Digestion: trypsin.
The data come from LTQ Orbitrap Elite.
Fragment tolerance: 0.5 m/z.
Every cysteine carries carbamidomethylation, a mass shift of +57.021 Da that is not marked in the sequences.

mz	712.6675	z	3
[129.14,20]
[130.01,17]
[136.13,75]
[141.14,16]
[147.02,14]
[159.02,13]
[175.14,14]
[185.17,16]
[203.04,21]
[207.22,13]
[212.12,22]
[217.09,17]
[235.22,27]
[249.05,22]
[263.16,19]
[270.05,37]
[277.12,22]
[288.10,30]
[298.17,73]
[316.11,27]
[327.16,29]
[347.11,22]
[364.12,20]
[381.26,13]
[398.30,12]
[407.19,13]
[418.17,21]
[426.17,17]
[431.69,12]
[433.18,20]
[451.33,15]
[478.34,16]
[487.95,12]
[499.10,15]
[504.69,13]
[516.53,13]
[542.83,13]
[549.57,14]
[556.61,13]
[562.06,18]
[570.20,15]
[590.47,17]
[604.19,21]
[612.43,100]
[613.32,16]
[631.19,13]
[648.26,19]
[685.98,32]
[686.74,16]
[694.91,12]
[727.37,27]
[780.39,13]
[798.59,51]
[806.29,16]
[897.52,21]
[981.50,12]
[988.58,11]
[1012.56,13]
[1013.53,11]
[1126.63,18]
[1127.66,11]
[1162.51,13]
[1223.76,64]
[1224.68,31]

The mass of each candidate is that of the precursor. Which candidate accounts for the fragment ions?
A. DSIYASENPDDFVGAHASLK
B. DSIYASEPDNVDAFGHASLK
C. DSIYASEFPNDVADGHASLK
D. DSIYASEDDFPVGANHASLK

Pick C, DSIYASEFPNDVADGHASLK. Matches among the b and y ions: 6 for A, 7 for B, 14 for C and 6 for D.

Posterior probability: 99%
Explained peaks: y_1-H2O = 129.14, imm Y = 136.13, y_1 = 147.02, a_2 = 175.14, b_2 = 203.04, a_3 = 288.10, b_3-H2O = 298.17, b_3 = 316.11, y_3 = 347.11, y_4 = 418.17, y_6 or y_12(2+) = 612.43, y_13(2+) = 685.98, y_7 = 727.37, y_8-H2O = 780.39, y_8 = 798.59, y_9 = 897.52, y_10 = 1012.56, y_11 = 1126.63, y_11+i = 1127.66, y_12 = 1223.76, y_12+i = 1224.68